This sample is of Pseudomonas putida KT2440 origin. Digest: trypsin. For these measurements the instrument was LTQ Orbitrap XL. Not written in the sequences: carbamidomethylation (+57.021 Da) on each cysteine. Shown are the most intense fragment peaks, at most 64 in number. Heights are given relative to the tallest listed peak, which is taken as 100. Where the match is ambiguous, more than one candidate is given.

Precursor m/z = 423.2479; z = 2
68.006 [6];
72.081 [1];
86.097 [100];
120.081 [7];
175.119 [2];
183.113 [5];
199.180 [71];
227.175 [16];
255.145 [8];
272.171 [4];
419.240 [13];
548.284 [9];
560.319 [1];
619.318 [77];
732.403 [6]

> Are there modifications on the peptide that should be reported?
No, there is none to report.

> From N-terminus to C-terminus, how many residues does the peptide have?
The peptide is 7 residues long.

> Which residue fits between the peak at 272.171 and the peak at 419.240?
Between the peaks lies a gap of 147.069, matching phenylalanine (F), for which the residue mass is 147.068.

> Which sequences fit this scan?
LIAEFPR (0.99)

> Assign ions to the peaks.
y1: 175.119
y2: 272.171
y3: 419.240
y4: 548.284
y5: 619.318
y6: 732.403
b2: 227.175
y2-NH3: 255.145
a2: 199.180
imm L/I: 86.097
imm F: 120.081